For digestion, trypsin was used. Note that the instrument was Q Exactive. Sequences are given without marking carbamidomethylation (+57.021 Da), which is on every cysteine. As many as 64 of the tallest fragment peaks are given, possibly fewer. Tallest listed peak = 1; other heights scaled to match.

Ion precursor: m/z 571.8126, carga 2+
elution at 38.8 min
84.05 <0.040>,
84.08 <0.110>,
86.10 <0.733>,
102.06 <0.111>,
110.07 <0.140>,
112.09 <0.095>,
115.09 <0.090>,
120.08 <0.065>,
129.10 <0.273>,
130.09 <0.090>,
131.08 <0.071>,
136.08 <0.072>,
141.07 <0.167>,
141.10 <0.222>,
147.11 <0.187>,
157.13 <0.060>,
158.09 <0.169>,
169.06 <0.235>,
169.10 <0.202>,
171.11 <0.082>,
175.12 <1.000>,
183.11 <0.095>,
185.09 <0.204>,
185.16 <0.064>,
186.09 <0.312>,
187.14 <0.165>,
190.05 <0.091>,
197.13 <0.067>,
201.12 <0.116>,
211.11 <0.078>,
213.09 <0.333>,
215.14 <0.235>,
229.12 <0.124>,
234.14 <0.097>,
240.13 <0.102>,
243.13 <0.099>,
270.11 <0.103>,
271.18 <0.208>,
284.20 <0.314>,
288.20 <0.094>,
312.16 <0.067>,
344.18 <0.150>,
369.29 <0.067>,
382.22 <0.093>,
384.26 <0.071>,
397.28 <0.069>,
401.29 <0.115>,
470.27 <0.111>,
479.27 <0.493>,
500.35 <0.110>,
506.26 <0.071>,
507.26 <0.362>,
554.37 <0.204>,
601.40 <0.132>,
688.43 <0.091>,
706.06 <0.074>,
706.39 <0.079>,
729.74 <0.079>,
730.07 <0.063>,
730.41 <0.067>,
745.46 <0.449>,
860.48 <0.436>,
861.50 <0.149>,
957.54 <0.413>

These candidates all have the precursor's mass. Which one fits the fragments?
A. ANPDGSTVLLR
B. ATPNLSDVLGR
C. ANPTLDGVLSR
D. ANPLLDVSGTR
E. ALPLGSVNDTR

A, peptide ANPDGSTVLLR. Matches (b and y ions) = 11 for A, 1 for B, 5 for C, 5 for D and 1 for E.

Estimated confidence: 0.99
Annotation:
86.10: imm(L/I)
112.09: imm(R-NH3)
158.09: a2
169.06: b2-NH3
175.12: y1
183.11: int. TV-H2O
185.09: int. PD-CO
186.09: b2
201.12: int. TV
213.09: int. PD
270.11: int. PDG
271.18: y2-NH3
288.20: y2
384.26: y3-NH3
401.29: y3
470.27: y9-H2O++
479.27: y9++
500.35: y4
601.40: y5
688.43: y6
745.46: y7
860.48: y8
957.54: y9